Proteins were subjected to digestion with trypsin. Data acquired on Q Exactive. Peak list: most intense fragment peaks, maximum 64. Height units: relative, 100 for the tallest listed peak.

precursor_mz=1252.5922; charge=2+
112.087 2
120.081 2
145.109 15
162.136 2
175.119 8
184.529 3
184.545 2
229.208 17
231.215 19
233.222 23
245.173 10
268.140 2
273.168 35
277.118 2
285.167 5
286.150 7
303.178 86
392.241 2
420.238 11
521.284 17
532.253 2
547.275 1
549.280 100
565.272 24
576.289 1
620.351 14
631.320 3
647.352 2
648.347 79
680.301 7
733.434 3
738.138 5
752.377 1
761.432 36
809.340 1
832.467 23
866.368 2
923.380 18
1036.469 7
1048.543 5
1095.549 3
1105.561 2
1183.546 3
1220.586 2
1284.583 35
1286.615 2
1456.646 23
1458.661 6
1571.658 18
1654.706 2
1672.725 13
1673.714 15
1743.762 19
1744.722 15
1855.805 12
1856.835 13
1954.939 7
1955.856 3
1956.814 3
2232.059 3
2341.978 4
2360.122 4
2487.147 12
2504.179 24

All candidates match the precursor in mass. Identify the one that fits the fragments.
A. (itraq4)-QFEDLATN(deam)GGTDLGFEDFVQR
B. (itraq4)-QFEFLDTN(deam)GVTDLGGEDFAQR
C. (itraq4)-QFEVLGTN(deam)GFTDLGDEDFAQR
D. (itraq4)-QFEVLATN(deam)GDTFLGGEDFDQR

Candidate D.

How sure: very strong
Identified fragments:
112.087  immonium R-17
120.081  immonium F
145.109  intact tag
175.119  y1
245.173  a1
273.168  b1
277.118  int. FE
285.167  y2-18
286.150  y2-17
303.178  y2
392.241  a2
420.238  b2
521.284  a3
532.253  b3-17
549.280  b3
565.272  y4
620.351  a4
631.320  b4-17
648.347  b4
680.301  y5
733.434  a5
761.432  b5
809.340  y6
832.467  b6
866.368  y7
923.380  y8
1036.469  y9
1048.543  b8
1105.561  b9
1183.546  y10
1220.586  b10
1284.583  y11
1456.646  y13
1571.658  y14
1654.706  y15-18
1672.725  y15
1673.714  y15 13C
1743.762  y16
1856.835  y17
2504.179  parent